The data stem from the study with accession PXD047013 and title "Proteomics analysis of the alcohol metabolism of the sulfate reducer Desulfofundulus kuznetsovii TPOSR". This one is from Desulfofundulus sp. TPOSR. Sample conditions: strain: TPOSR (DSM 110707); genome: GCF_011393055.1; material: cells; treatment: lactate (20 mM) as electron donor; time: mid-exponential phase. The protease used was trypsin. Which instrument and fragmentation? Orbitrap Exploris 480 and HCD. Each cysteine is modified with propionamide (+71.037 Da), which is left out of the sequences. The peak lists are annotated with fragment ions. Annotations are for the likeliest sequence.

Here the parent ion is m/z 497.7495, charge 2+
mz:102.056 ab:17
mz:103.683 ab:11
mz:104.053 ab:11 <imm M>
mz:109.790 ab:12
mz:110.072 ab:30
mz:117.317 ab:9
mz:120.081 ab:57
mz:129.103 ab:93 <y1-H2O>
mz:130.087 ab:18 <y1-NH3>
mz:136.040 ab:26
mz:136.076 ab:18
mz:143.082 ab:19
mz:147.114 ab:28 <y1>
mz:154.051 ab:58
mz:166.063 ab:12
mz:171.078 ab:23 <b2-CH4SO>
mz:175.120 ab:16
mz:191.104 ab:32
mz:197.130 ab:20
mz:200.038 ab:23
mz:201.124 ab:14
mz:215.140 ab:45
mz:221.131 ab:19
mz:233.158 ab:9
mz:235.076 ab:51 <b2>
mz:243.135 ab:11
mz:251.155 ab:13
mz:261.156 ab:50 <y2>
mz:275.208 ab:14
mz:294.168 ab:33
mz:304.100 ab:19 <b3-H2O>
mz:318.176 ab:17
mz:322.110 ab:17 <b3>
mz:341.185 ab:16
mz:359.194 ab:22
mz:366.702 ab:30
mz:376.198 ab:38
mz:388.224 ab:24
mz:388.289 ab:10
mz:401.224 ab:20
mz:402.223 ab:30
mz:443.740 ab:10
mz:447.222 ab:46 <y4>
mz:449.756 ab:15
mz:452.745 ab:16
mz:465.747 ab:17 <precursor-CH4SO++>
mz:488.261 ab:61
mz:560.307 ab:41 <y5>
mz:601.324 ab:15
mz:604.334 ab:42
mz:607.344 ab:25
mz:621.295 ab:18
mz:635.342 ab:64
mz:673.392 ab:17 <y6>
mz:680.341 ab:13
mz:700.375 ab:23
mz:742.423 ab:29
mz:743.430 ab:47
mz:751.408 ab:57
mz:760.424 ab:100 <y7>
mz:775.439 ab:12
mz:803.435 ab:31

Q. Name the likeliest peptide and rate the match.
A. SM(+15.99)SLLADNK
Est. probability: 99%

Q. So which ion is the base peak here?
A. The peak at m/z 760.424 is the ion y7, which here means the last 7 residues (SLLADNK), charge 1+.